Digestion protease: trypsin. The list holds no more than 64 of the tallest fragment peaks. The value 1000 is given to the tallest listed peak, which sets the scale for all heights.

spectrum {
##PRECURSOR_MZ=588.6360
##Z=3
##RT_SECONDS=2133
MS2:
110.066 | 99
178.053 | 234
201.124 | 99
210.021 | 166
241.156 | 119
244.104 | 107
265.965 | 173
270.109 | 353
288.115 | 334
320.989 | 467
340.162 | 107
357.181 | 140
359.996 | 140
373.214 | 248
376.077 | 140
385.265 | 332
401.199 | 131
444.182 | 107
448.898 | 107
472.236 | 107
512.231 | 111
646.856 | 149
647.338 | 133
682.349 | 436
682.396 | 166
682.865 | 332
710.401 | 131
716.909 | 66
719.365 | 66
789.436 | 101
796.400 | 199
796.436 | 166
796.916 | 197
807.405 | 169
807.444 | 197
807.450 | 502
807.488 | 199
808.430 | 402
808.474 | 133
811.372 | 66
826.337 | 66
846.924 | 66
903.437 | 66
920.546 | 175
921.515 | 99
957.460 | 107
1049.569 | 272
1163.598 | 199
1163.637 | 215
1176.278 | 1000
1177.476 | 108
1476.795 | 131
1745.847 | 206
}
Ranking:
- ATDIAENELPSTHPIR, probability 99%
Elemental formula: C75H122N22O27
Mass error: +0.7 ppm
Fragment assignments: y(7) at 807.450, y(12)++ at 682.349, b(3)-H2O at 270.109, b(3) at 288.115, y(9) at 1049.569, y(14)++ at 796.400, y(10) at 1163.598, y(8) at 920.546, b(4) at 401.199, y(6) at 710.401, y(13) at 1476.795, b(5) at 472.236, b(9) at 957.460, y(7)-H2O at 789.436, y(15)++ at 846.924